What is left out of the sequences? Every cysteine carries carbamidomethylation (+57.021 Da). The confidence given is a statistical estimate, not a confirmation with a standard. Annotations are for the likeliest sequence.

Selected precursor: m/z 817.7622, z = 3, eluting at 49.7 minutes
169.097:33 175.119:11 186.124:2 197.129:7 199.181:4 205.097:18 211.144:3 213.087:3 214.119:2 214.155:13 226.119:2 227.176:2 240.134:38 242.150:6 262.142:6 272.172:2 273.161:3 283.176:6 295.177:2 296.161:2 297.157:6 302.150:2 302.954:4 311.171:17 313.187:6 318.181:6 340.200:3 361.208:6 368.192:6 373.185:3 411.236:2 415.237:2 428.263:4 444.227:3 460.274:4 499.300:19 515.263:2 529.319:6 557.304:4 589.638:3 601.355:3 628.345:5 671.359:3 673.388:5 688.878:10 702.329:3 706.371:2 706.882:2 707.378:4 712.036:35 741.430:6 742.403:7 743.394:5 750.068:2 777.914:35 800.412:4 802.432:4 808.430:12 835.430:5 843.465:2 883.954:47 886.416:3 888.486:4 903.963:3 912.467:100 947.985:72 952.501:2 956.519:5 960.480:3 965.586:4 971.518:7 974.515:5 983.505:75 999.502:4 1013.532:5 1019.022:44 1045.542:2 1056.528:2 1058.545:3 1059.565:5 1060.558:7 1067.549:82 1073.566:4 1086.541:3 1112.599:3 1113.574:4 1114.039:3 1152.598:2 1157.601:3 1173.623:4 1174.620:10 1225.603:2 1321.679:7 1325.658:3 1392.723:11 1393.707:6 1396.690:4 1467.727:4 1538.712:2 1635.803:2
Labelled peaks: 175.119 [y1], 428.263 [y4], 499.300 [y5], 741.430 [y7], 971.518 [y9], 1086.541 [y10], 671.359 [y12++], 706.882 [y13++], 742.403 [y14++], 777.914 [y15++], 835.430 [y16++], 883.954 [y17++], 947.985 [y19++], 983.505 [y20++], 1019.022 [y21++], 1067.549 [y22++], 712.036 [y22+++], 1152.598 [y24++], 205.097 [b2], 318.181 [b3], 415.237 [b4], 557.304 [b6], 628.345 [b7], 912.467 [b19++], 411.236 [y4-NH3], 1225.603 [y11-NH3], 1058.545 [y22-H2O++], 903.963 [b19-NH3++], 169.097 [int(PA)], 197.129 [int(PV)], 211.144 [int(LP)], 213.087 [int(PD)], 214.119 [int(AAA)], 226.119 [int(AGP)], 240.134 [int(PAA)], 242.150 [int(AAV)], 297.157 [int(AAGP)], 311.171 [int(PAAA)], 313.187 [int(AAAV)], 368.192 [int(PAAAG)], 373.185 [int(RDT)]
Top hit: FGLPAAAGPDAAAVRDTEIEAPVGR - near certain
Modifications: none | Elemental formula: C107H171N31O35 | Bond coverage: 20 of 24 | From protein: UDP-glucose 6-dehydrogenase (udgA, Q0RDT9) | Residues: 481-505

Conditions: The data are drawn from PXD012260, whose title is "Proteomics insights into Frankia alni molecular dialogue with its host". Sample origin: Frankia alni ACN14a. The digest was prepared with trypsin. Mass spectrometer: Q Exactive.